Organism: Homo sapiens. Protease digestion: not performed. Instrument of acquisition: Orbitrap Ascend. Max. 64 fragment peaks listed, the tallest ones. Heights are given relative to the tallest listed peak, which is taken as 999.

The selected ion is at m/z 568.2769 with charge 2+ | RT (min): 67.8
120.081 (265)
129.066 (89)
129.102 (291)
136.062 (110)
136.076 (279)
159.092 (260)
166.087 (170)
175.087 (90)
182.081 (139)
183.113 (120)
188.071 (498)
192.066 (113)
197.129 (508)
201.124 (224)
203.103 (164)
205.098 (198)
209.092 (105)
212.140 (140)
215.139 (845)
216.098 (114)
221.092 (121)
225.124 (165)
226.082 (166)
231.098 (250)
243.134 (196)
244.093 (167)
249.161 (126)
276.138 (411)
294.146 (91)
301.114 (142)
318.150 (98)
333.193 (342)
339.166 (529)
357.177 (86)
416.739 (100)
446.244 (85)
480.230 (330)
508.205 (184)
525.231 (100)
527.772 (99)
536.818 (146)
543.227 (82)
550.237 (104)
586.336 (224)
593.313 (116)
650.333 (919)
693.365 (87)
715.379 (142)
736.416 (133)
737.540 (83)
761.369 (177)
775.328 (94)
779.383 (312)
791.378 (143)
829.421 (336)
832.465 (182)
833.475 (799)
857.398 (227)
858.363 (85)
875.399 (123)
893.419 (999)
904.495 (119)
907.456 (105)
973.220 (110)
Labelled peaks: y1 (205.098) | y2 (333.193) | y3 (480.230) | y4 (593.313) | y5 (650.333) | y6 (779.383) | y7 (893.419) | b2 (243.134) | b3 (357.177) | y5-CH4SO (586.336) | y6-CH4SO (715.379) | y6-H2O (761.369) | y7-CH4SO (829.421) | b2-H2O (225.124) | b3-H2O (339.166) | b5-H2O (525.231) | a2 (215.139) | internal NEG (301.114) | internal GLM(ox) (318.150) | internal GLM(ox)K (446.244) | immonium W (159.092)
Shortlist:
- ELNEGLM(ox)KW - firm
PTMs: oxidation on M7 | Backbone bonds with an ion: 7 of 8 | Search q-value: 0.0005 | From protein: ETS-related transcription factor Elf-3 (ELF3, P78545) | Location: 287-295 | Taxon: Homo sapiens | Precursor neutral mass: 1134.539 Da | Residues the ladder does not order: E1-L2